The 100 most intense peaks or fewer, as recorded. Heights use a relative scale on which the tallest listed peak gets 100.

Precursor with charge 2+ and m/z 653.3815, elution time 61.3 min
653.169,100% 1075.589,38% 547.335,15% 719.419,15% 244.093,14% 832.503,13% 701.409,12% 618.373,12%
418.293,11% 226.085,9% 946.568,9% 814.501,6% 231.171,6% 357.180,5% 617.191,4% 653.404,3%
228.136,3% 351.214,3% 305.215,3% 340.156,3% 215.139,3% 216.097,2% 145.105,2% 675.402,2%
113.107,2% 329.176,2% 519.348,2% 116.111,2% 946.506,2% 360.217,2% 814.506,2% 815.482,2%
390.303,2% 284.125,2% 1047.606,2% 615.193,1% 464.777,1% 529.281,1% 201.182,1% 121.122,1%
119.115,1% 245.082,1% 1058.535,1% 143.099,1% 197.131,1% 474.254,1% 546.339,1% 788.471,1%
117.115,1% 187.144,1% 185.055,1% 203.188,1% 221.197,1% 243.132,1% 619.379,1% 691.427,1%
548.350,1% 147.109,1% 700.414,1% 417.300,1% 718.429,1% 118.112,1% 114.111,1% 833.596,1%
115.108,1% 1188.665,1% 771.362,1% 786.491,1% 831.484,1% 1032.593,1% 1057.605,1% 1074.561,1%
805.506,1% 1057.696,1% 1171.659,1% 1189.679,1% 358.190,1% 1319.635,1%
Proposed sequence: (+304.21)-LEATINELV
Certainty: high, 99%
PTMs: an iTRAQ 8-plex tag on the N-terminus | Bonds covered: 8 of 8 | From protein: Thioredoxin (TXN, P10599) | Location: 97-105 | Organism: Homo sapiens | Observed mass: 1304.748 Da
Annotation:
mz,ion
231.171,y2
360.217,y3
474.254,y4
418.293,b1
547.335,b2
618.373,b3
719.419,b4
832.503,b5
1075.589,b7
1188.665,b8
701.409,b4-H2O
814.501,b5-H2O
1171.659,b8-NH3
390.303,a1
519.348,a2
691.427,a4
187.144,int(TI-CO)
215.139,int(TI)
216.097,int(NE-CO)
243.132,int(EL)
244.093,int(NE)
113.107,reporter
114.111,reporter
115.108,reporter
116.111,reporter
117.115,reporter
118.112,reporter
119.115,reporter
121.122,reporter
619.379,b3 13C

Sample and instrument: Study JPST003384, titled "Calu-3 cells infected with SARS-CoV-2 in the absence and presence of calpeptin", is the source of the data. Sample origin: Homo sapiens. The protein sample was treated with trypsin for digestion. Spectra were acquired on TripleTOF 5600.